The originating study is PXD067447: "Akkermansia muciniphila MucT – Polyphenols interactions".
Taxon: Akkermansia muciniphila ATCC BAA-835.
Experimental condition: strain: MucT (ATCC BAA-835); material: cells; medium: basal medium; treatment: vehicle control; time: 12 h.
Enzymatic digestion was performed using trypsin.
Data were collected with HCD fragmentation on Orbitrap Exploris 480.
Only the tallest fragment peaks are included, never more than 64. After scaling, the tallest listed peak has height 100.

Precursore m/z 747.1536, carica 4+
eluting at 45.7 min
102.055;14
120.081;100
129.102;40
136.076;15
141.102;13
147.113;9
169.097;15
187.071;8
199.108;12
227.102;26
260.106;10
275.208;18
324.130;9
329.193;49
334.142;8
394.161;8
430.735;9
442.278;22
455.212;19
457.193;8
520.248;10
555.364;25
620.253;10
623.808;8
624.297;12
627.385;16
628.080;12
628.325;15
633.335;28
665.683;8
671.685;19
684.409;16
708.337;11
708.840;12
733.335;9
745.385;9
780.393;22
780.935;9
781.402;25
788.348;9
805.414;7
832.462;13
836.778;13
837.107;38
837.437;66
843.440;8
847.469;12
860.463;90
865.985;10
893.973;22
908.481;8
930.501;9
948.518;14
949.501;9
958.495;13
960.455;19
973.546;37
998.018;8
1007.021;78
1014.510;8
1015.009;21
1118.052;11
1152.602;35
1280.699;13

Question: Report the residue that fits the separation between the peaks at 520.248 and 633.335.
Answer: Gap 113.087: leucine or isoleucine (L/I), residue mass 113.084.

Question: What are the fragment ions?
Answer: 329.193 y3 +PGR | 442.278 y4 +L | 555.364 y5 +L | 684.409 y6 +E | 847.469 y7 +Y | 948.518 y8 +T | 1152.602 y10 +GF | 1280.699 y11 +K | 843.440 y14²⁺ +EYL | 893.973 y15²⁺ +T | 958.495 y16²⁺ +E | 1007.021 y17²⁺ +P | 671.685 y17³⁺ | 187.071 b2 +AD | 324.130 b3 +H | 520.248 b5 +PV | 633.335 b6 +L | 860.463 b8 +LN | 430.735 b8²⁺ | 973.546 b9 +I | 930.501 y8-H2O | 998.018 y17-H2O²⁺ | 908.481 b16-H2O²⁺ | 199.108 int(PE-CO) | 227.102 int(PE) | 394.161 int(TEY) | 457.193 int(PETE) | 620.253 int(PETEY) | 102.055 imm. E | 120.081 imm. F | 136.076 imm. Y

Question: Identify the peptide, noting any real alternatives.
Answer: ADHPVLLNIPETEYLKGFTYELLPGR
Match probability: 90%

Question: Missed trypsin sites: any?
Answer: 1, after K16.

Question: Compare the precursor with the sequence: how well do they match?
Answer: Calculated m/z 747.1485 implies an error of +6.9 ppm.